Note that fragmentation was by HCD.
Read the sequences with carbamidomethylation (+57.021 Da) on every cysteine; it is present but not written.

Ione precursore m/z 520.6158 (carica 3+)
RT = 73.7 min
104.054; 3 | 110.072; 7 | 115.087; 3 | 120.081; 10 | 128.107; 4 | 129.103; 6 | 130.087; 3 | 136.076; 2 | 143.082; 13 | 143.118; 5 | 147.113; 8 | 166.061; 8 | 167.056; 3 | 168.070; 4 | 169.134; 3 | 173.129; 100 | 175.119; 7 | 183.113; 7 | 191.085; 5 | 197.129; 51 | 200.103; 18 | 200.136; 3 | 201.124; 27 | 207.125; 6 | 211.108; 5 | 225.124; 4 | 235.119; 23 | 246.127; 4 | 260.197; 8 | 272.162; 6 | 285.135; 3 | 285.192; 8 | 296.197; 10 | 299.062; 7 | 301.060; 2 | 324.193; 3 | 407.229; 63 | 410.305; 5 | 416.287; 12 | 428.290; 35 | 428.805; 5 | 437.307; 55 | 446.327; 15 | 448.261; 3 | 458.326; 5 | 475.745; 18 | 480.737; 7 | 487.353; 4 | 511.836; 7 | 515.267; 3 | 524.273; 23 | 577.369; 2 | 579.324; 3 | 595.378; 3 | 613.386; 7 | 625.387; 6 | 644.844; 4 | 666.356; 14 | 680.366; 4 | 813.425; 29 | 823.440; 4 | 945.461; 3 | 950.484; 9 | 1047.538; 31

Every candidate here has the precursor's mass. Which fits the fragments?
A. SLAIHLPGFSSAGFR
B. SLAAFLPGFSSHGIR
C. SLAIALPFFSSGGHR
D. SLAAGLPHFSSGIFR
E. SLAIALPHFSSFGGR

SLAAGLPHFSSGIFR, option D.

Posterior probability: 99%
Peaks accounted for: 110.072 [imm H], 120.081 [imm F], 173.129 [a2], 175.119 [y1], 183.113 [b2-H2O], 200.103 [internal AAG], 201.124 [b2], 272.162 [b3], 475.745 [y8 2+], 515.267 [y9-H2O 2+], 524.273 [y9 2+], 579.324 [y5], 644.844 [y12 2+], 666.356 [y6], 680.366 [y13 2+], 813.425 [y7], 950.484 [y8], 1047.538 [y9]